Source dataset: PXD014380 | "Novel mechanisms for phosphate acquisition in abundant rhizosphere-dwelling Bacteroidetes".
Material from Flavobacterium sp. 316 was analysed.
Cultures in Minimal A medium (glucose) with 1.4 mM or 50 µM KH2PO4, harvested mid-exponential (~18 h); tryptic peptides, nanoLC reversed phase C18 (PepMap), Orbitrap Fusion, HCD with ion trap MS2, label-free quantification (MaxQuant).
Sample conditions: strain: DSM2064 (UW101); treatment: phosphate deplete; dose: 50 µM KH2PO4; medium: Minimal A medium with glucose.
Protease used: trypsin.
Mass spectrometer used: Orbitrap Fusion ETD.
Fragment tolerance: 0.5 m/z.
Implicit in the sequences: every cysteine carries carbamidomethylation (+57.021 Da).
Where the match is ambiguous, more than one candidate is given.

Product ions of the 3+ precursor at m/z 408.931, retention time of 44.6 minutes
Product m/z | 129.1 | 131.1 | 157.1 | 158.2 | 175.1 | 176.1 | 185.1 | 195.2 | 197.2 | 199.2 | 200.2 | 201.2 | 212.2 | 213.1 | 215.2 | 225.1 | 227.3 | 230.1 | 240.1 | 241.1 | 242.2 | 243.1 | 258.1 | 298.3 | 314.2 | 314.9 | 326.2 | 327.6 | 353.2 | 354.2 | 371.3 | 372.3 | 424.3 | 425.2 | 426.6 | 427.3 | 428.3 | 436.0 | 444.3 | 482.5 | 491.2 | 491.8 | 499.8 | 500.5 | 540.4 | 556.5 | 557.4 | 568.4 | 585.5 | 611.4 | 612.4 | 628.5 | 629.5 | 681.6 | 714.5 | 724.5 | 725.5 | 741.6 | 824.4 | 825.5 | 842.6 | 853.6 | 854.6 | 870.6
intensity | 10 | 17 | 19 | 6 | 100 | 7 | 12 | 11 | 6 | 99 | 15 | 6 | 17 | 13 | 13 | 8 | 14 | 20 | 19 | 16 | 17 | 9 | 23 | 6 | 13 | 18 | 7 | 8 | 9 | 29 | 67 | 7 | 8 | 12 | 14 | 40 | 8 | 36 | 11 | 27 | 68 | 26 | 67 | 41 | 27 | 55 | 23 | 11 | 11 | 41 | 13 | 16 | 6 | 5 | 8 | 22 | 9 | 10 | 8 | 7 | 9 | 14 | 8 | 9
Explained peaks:
* 175.1 = y1
* 444.3 = y3
* 628.5 = y5
* 314.9 = y5²⁺
* 741.6 = y6
* 371.3 = y6²⁺
* 870.6 = y7
* 436.0 = y7²⁺
* 499.8 = y8²⁺
* 556.5 = y9²⁺
* 227.3 = b2
* 157.1 = y1-H2O
* 314.2 = y2-NH3
* 540.4 = y4-NH3
* 199.2 = a2
* 629.5 = y5 M+1
Peptide call: LLQELAILRR
Certainty: 99%
Chemical formula: C55H101N17O14; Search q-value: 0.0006; Protein: S-adenosylmethionine synthase (metK, A0AAC9GIJ6); Protein positions: 144-153; Neutral mass: 1223.771 Da; Order not shown by the fragments: A6-I7, L8-R9